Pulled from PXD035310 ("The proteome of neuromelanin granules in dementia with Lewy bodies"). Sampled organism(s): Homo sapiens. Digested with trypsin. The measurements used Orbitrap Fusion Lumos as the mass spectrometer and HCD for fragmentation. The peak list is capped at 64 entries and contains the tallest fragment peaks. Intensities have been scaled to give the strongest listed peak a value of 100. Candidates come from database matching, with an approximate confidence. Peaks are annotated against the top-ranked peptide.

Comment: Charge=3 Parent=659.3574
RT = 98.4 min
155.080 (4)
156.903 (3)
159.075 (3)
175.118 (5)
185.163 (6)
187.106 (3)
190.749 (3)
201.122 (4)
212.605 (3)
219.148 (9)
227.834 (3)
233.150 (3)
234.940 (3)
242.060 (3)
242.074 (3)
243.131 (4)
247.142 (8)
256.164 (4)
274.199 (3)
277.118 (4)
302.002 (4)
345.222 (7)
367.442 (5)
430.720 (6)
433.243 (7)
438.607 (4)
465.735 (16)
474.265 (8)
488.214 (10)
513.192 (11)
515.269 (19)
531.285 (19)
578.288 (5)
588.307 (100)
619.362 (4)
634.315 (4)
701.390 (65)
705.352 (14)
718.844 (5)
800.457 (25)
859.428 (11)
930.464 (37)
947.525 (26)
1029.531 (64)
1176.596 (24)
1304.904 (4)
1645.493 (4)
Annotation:
y1 175.118
y3 345.222
y4 474.265
y5 531.285
y6 588.307
y7 701.390
y8 800.457
y9 947.525
b6 634.315
b7 705.352
b9 859.428
b10 930.464
b11 1029.531
b12 1176.596
int(PG) 155.080
int(VF-28) 219.148
int(VF) 247.142
Match: (cam)-LPGPPDAPGAVFVLGGEGLR
Estimated confidence: 70%